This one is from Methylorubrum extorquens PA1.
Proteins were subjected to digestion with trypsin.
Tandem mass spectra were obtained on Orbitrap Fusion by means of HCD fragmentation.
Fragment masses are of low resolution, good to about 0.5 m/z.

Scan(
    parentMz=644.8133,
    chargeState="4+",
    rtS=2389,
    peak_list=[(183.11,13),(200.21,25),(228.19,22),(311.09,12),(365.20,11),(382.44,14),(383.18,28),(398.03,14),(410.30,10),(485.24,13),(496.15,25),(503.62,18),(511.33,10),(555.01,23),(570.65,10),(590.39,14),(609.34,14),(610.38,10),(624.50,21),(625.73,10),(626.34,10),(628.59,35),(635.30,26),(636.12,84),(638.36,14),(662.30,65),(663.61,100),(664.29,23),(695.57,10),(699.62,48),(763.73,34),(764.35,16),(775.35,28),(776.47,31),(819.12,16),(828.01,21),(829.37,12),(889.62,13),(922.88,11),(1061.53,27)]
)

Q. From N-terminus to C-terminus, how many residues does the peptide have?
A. 23 residues.

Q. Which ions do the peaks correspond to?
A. 410.30 -> y6 2+, 511.33 -> y8 2+, 555.01 -> y9 2+, 664.29 -> y11 2+, 699.62 -> y12 2+, 763.73 -> y13 2+, 828.01 -> y14 2+, 485.24 -> b5, 695.57 -> b7, 398.03 -> b8 2+, 590.39 -> b11 2+, 311.09 -> b4-H2O, 776.47 -> b8-H2O

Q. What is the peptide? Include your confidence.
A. {"GGDVRPIVQEQAAFSSDREQAC[+57.0215]R": "99%"}